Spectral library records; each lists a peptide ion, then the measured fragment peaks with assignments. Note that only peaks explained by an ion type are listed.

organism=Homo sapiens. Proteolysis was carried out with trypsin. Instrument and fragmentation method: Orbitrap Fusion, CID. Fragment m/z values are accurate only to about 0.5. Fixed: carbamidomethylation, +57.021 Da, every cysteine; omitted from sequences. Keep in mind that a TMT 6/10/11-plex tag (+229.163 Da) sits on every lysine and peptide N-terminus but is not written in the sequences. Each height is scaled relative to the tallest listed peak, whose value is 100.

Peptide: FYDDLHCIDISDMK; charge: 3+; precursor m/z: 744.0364
376.35   7 <y(1)>;
507.33   26 <y(2)>;
511.03   22 <b(6)++>;
591.12   43 <b(7)++>;
606.08   2 <y(8)++>;
647.64   19 <b(8)++>;
655.37   10 <b(3)>;
656.57   3 <b(3) M+1>;
674.57   9 <y(9)++>;
705.22   100 <b(9)++>;
709.61   59 <y(4)>;
731.33   40 <y(10)++>;
761.27   9 <b(10)++>;
770.35   48 <b(4)>;
771.55   17 <b(4) M+1>;
822.44   19 <y(5)>;
823.64   9 <y(5) M+1>;
862.30   12 <b(12)++>;
883.43   19 <b(5)>;
928.38   9 <b(13)++>;
937.49   27 <y(6)>;
1020.58   8 <b(6)>;
1021.76   5 <b(6) M+1>;
1050.60   13 <y(7)>;
1051.70   8 <y(7) M+1>;
1210.69   13 <y(8)>;
1211.68   6 <y(8) M+1>
Assignment confidence: 99%

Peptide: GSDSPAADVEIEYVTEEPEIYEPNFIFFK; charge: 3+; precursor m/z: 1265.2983
523.40   11 <y(2)>;
670.21   15 <y(3)>;
783.39   9 <y(4)>;
815.46   13 <b(7)>;
831.78   17 <b(14)++>;
887.45   83 <y(12)++>;
930.50   16 <y(5) or b(8)>;
938.21   20 <b(16)-H2O++>;
951.61   29 <y(13)++>;
1029.45   12 <b(9)>;
1141.76   100 <y(7)>;
1142.73   72 <y(7) M+1>;
1158.60   14 <b(10)>;
1159.74   12 <b(10) M+1>;
1181.41   25 <b(20)++>;
1197.61   12 <y(17)++>;
1271.78   9 <b(11)>;
1327.61   16 <b(22)++>;
1432.86   9 <y(21)++ or b(24)++>;
1433.72   75 <y(9)>;
1434.80   54 <y(9) M+1>;
1506.66   14 <b(25)++>;
1662.80   22 <b(14)>;
1663.81   25 <b(14) M+1>;
1772.91   44 <y(12)>;
1773.95   42 <y(12) M+1>;
1893.11   32 <b(16)>
Assignment confidence: 99%

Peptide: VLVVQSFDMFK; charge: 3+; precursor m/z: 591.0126
376.46   58 <y(1)>;
492.81   30 <b(7)-H2O++>;
501.72   6 <b(7)++>;
523.26   42 <y(2)>;
559.43   34 <b(8)++>;
616.11   19 <y(8)++ or b(9)-H2O++>;
624.80   100 <b(9)++>;
640.45   40 <b(4)>;
654.00   37 <y(3)>;
689.51   6 <b(10)-H2O++>;
698.74   49 <b(10)++>;
722.10   13 <y(10)++>;
769.12   25 <y(4)>
Assignment confidence: 99%

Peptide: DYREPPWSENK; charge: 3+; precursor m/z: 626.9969
332.78   8 <b(3)++>;
345.21   26 <b(1)>;
376.22   5 <y(1)>;
397.29   18 <b(4)++>;
490.25   14 <y(2) or b(2)-H2O>;
508.20   6 <b(2)>;
543.94   32 <y(7)++>;
587.39   9 <b(7)++>;
601.32   3 <y(3)-H2O>;
621.35   14 <parent-H2O+++>;
664.46   3 <b(3)>;
689.38   4 <y(4)-NH3>;
695.50   9 <b(9)++>;
706.42   16 <y(4)>;
752.47   7 <b(10)++>;
768.11   100 <y(10)++>;
776.32   13 <b(4)-NH3>;
777.30   5 <b(4)-NH3 M+1>;
892.49   6 <y(5)>;
893.58   2 <y(5) M+1>;
1086.59   14 <y(7)>;
1087.57   8 <y(7) M+1>
Assignment confidence: 99%

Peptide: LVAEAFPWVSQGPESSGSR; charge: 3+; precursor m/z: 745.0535
319.17   3 <y(3)>;
406.24   6 <y(4)>;
452.92   3 <y(9)++>;
493.18   7 <y(5)>;
496.20   5 <y(10)++>;
545.86   5 <y(11)++>;
572.31   24 <b(8)++>;
622.03   100 <b(9)++>;
665.22   11 <b(10)++>;
678.53   13 <y(13)-H2O++>;
687.49   54 <y(13)++>;
713.61   20 <b(5)>;
719.25   25 <y(7)>;
729.44   14 <b(11)++>;
758.09   50 <b(12)++>;
776.39   71 <y(8)>;
777.55   6 <y(8) M+1>;
860.52   69 <b(6)>;
861.65   20 <b(6) M+1>;
904.47   11 <y(9)>;
991.46   28 <y(10)>;
992.43   9 <y(10) M+1>;
1029.99   6 <b(18)++>;
1090.46   5 <y(11)>;
1143.65   7 <b(8)>;
1144.72   3 <b(8) M+1>;
1242.71   14 <b(9)>;
1243.63   4 <b(9) M+1>;
1373.62   4 <y(13)>
Assignment confidence: 99%